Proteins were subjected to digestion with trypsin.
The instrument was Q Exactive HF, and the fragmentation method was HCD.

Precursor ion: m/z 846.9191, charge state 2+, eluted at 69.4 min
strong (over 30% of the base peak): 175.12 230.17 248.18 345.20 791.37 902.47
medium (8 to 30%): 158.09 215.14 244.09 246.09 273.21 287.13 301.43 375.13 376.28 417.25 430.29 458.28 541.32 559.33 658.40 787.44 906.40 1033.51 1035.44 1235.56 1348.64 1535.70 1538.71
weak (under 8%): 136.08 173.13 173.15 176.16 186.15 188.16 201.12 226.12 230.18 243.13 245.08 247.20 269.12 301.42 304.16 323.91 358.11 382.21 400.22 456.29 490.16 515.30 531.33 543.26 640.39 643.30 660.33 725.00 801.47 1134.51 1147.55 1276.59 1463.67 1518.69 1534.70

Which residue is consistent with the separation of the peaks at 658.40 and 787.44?
Spacing 129.04 -> glutamate (E), residue mass 129.04.

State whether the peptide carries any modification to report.
Yes, a TMT 6/10/11-plex tag on the N-terminus.

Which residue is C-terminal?
Residue: arginine (R).

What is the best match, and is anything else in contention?
[TMT6plex]-DITVEDMNELER (0.99)

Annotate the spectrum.
345.20	b1
175.12	y1
791.37	y6
902.47	b6
230.17	intact tag
559.33	b3
658.40	b4
458.28	b2
417.25	y3
430.29	a2
1348.64	y11
906.40	y7
787.44	b5
158.09	y1-NH3
1235.56	y10
541.32	b3-H2O
215.14	int(IT)
287.13	y2-NH3
244.09	int(NE)
375.13	int(MNE)
1035.44	y8
1033.51	b7
246.09	int(MN)
304.16	y2
643.30	y5-NH3
245.08	int(ED)
243.13	int(EL)
640.39	b4-H2O
173.13	int(TV-CO)
531.33	a3
400.22	y3-NH3
1147.55	b8
1276.59	b9
660.33	y5
201.12	int(TV)
490.16	int(EDMN)
1134.51	y9

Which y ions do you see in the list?
y1, y2, y3, y5, y6, y7, y8, y9, y10 and y11.

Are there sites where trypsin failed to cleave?
No missed sites.

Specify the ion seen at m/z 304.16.
The m/z 304.16 peak is y2, meaning the last 2 residues (ER), charge 1+.